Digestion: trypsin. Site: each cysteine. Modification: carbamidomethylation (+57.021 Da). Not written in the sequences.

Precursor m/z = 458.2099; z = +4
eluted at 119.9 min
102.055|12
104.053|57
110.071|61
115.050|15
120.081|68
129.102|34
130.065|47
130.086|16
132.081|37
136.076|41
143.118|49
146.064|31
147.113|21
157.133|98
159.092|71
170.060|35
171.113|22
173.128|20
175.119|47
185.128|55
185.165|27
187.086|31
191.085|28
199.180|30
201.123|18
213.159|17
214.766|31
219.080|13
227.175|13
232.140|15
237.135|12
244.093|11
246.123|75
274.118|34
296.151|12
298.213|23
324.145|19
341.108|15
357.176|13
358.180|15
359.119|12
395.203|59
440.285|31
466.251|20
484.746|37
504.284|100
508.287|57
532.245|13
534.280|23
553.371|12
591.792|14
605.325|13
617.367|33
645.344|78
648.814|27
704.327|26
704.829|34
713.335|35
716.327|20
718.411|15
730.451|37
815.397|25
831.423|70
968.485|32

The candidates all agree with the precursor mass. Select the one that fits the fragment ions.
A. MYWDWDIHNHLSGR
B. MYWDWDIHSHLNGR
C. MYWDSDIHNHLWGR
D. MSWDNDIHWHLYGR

MSWDNDIHWHLYGR, choice D.

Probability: 0.99
Fragment matches:
- 175.119: y1
- 232.140: y2
- 395.203: y3
- 508.287: y4
- 645.344: y5
- 831.423: y6
- 968.485: y7
- 484.746: y7^2+
- 713.335: y11^2+
- 219.080: b2
- 704.327: y11-H2O^2+
- 704.829: y11-NH3^2+
- 191.085: a2
- 104.053: imm M
- 110.071: imm H
- 136.076: imm Y
- 159.092: imm W